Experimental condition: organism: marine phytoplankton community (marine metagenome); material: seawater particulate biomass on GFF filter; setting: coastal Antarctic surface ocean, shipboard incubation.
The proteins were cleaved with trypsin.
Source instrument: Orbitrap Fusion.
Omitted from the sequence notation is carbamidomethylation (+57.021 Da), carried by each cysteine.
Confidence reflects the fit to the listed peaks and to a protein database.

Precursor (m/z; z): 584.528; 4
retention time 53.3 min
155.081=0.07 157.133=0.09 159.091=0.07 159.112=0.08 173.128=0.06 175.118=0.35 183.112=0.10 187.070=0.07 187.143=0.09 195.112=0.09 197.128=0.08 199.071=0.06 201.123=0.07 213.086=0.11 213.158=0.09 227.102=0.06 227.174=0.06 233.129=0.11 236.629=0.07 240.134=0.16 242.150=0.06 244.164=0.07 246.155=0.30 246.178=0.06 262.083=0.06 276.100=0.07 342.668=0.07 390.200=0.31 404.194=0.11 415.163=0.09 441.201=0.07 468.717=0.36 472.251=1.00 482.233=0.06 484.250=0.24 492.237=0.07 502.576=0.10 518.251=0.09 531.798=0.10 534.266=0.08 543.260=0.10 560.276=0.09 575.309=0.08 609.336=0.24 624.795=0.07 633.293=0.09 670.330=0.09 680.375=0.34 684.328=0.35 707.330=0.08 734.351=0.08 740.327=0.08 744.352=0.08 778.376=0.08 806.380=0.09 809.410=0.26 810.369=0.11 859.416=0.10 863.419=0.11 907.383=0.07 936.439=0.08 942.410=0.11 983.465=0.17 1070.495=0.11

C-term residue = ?
Residue: arginine (R).

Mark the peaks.
175.12 → y1
246.16 → y2
472.25 → y4
236.63 → y4++
684.33 → y6
342.67 → y6++
942.41 → y8
1070.50 → y9
484.25 → b4
670.33 → b5
404.19 → b6++
936.44 → b7
468.72 → b7++
518.25 → b8++
633.29 → b10++
173.13 → internal VT-CO
183.11 → internal VT-H2O
201.12 → internal VT
213.09 → internal PD
227.10 → internal EP
159.09 → imm. W

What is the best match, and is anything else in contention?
{"RPTEWHEVTEKEEPDPEAR": "99%"}

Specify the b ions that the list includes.
b4, b5, b6, b7, b8 and b10.

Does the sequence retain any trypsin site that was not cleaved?
1, C-terminal to K11.

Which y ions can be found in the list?
y1, y2, y4, y6, y8 and y9.